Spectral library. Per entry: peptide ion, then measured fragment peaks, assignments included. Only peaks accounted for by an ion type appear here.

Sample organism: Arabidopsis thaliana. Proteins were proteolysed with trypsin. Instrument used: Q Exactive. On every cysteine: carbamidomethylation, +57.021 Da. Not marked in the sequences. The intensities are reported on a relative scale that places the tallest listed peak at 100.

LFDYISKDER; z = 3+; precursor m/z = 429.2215
(634.319 100) "y5",
(120.082 90) "imm. F",
(304.163 81) "y2",
(136.077 58) "imm. Y",
(251.104 44) "int(DY-28)",
(747.404 44) "y6",
(233.166 25) "a2",
(263.104 23) "int(FD)",
(175.120 22) "y1",
(910.471 20) "y7",
(279.100 17) "int(DY)",
(455.739 14) "y7^2+",
(547.285 13) "y4",
(426.169 13) "int(FDY)",
(513.252 12) "y8^2+",
(235.110 10) "int(FD-28)",
(419.192 10) "y3",
(374.205 7) "y6^2+",
(617.296 7) "y5-17",
(586.788 6) "y9^2+",
(216.136 5) "int(SK)",
(201.124 5) "int(IS)",
(317.664 5) "y5^2+",
(444.249 4) "int(ISKD)",
(331.165 4) "int(SKD)"
Confidence: very strong, 99%